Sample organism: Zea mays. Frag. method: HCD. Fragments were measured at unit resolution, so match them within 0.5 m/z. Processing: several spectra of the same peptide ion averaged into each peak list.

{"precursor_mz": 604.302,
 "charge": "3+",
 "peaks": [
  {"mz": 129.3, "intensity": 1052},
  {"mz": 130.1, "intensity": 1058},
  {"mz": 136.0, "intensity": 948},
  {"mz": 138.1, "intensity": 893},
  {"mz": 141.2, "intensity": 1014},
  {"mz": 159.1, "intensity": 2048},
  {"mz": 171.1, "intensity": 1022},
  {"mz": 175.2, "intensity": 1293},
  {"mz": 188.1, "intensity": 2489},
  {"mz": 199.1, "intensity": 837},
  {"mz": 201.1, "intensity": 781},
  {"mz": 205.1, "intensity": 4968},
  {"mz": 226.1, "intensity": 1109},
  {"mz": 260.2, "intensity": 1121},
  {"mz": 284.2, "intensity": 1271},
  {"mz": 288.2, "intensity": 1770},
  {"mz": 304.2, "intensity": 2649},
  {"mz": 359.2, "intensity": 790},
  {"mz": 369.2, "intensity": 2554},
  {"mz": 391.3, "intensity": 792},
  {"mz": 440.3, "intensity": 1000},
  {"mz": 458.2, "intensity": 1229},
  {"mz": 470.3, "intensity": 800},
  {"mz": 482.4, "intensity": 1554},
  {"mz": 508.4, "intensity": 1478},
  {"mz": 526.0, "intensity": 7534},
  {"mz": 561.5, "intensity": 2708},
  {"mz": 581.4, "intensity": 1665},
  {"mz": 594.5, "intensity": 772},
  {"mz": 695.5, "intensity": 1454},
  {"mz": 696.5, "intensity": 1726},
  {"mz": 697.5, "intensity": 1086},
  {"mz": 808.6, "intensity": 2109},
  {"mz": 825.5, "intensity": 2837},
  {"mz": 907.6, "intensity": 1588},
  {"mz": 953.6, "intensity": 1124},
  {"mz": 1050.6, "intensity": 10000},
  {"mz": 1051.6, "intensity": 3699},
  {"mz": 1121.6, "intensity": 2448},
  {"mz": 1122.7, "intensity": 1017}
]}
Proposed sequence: GM(ox)VVTWAPQEDVLGHR
Match confidence: 98%
Modifications: oxidation on M2
Formula: C79H123N23O24S
Bonds covered: 12 of 15
Order taken from the database: G1-M2, T5-W6, G14-H15
Peak assignments:
W immonium	159.1
y1	175.2
b2	205.1
b3	304.2
y3	369.2
y12 3+	470.3
y4	482.4
y9 2+	526.0
y10 2+	561.5
y5	581.4
y6	696.5
y7	825.5
y8	953.6
y9	1050.6
y9 isotope	1051.6
y10	1121.6
y10 isotope	1122.7